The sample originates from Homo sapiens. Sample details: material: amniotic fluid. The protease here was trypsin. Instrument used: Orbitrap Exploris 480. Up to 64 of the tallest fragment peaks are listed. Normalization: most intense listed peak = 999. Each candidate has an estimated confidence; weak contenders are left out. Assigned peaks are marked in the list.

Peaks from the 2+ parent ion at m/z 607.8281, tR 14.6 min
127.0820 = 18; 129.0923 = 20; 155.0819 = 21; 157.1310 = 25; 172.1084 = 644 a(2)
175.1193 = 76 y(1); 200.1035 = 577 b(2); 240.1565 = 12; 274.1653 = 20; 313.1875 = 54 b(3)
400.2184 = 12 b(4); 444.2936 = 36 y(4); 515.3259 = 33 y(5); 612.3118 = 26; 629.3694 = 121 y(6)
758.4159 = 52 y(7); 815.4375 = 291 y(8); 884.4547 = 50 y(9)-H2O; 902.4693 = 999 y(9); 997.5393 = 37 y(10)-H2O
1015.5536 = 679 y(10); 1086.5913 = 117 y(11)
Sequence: [Carbamidomethyl]-AAISGENAGLVR
Confidence: 0.80
Close rivals: none of these [0.20]